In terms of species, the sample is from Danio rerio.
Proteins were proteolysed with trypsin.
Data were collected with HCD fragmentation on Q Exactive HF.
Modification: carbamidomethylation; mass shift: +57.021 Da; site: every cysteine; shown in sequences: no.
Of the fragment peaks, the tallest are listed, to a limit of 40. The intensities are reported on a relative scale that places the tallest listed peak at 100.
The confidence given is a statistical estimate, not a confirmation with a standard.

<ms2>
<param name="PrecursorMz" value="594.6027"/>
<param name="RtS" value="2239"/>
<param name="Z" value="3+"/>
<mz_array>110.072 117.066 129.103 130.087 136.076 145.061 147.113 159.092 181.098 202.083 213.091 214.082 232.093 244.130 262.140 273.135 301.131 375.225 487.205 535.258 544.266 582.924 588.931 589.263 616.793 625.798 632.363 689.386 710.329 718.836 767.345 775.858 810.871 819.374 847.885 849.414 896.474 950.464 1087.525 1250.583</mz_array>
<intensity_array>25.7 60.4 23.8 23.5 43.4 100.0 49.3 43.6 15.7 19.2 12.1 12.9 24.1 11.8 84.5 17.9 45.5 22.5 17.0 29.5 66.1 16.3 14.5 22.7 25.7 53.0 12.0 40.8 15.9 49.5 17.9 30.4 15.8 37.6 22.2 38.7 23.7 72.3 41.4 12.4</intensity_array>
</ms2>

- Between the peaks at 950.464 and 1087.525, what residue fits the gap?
  The gap equals 137.061 and corresponds to histidine (H), which has a residue mass of 137.059.

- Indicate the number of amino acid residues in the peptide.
  Residues: 16.

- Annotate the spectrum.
  147.113  y1
262.140  y2
375.225  y3
632.363  y6
689.386  y7
849.414  y8
950.464  y9
1087.525  y10
544.266  y10^2
1250.583  y11
625.798  y11^2
718.836  y12^2
775.858  y13^2
819.374  y14^2
847.885  y15^2
145.061  b2
232.093  b3
129.103  y1-H2O
130.087  y1-NH3
244.130  y2-H2O
535.258  y10-H2O^2
616.793  y11-H2O^2
710.329  y12-NH3^2
767.345  y13-NH3^2
214.082  b3-H2O
117.066  a2
588.931  prec-NH3^3
202.083  int(SN)
273.135  int(NW-CO)
301.131  int(NW)
110.072  imm(H)
136.076  imm(Y)
159.092  imm(W)
589.263  prec-NH3^3 iso1

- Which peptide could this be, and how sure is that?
  SGSNWYHTCGGSLIDK
Confidence: firm
Close rivals: none found

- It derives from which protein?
  pancreatic elastase II (ela2l, Q7SZ51), residues 50 to 65.

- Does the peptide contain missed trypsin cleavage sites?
  None.

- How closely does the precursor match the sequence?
  The theoretical m/z is 594.6019, which gives an error of +1.3 ppm.